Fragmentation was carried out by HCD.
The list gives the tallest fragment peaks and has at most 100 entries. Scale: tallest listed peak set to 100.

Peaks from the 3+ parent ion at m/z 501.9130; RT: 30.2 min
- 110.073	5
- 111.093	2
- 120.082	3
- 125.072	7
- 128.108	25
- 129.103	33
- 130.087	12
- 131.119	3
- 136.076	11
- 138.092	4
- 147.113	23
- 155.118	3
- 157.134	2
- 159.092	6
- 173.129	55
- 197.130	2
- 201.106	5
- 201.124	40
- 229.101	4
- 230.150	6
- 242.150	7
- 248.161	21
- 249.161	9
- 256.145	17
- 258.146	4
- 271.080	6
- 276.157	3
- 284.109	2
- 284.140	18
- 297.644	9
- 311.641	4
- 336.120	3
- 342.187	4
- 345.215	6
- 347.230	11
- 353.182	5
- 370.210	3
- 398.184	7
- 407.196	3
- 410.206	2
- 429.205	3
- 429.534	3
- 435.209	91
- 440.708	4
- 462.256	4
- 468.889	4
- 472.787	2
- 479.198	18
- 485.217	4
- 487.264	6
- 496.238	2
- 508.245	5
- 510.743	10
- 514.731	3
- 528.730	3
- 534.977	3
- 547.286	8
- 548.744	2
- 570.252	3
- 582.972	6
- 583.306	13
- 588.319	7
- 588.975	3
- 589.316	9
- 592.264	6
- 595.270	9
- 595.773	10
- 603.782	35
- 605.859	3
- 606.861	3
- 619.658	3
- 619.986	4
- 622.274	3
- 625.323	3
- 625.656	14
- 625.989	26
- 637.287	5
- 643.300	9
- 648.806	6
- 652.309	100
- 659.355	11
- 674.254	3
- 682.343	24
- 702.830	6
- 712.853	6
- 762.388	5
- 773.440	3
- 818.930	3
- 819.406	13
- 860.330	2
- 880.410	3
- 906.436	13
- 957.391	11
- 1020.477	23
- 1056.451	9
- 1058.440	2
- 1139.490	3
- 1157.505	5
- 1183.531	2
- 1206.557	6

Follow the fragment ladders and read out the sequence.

The precursor m/z of 501.9130 at charge 3+ translates to a neutral mass of 1502.717 Da.

Beginning at water plus a proton (19.018), read the y ions from the C-terminus:
y1 147.113: +128.095 = K
y2 248.161: +101.048 = T
y3 347.230: +99.069 = V
y4 462.256: +115.026 = D
y5 625.323: +163.067 = Y
y6 682.343: +57.020 = G
y7 819.406: +137.063 = H
y8 906.436: +87.030 = S
y9 1020.477: +114.041 = N
y10 1206.557: +186.080 = W
Step from the final y ion to the whole peptide (MH+): 297.17 = an unassigned stretch

Stepping through the b ions from the N-terminus, beginning from a proton (1.007):
b2 201.124: +200.117 = a mass that would fit L/I + S, or T + V
b 1157.505: +956.381 = an unassigned stretch
Step from the last b ion to MH+ less water: 328.21 = an unassigned stretch

Between the cleavages of b 201.124 and y 1206.557, by the precursor mass: 97.05 = P

Result: [200.117]PWNSHGYDVTK, incomplete where a mass is shown.

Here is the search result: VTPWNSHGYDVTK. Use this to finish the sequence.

VT accounts for the 200.117 gap (calc. 200.116).
The whole peptide comes to 1502.715 Da, against 1502.717 measured.

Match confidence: 0.99
Annotated peaks: 147.113: y1 +K | 248.161: y2 +T | 347.230: y3 +V | 462.256: y4 +D | 625.323: y5 +Y | 682.343: y6 +G | 819.406: y7 +H | 410.206: y7²⁺ | 906.436: y8 +S | 1020.477: y9 +N | 510.743: y9²⁺ | 1206.557: y10 +W | 603.782: y10²⁺ | 652.309: y11²⁺ +P | 435.209: y11³⁺ | 702.830: y12²⁺ +T | 468.889: y12³⁺ | 201.124: b2 +VT | 1157.505: b10 | 129.103: y1-H2O | 130.087: y1-NH3 | 230.150: y2-H2O | 595.270: y10-NH3²⁺ | 643.300: y11-H2O²⁺ | 1139.490: b10-H2O | 570.252: b10-H2O²⁺ | 173.129: a2 | 496.238: precursor-NH3³⁺ | 256.145: internal PW-CO | 284.140: internal PW | 336.120: internal GYD | 398.184: internal PWN | 485.217: internal PWNS | 622.274: internal PWNSH | 110.073: imm(H) | 136.076: imm(Y) | 159.092: imm(W) | 595.773: y10-NH3²⁺+i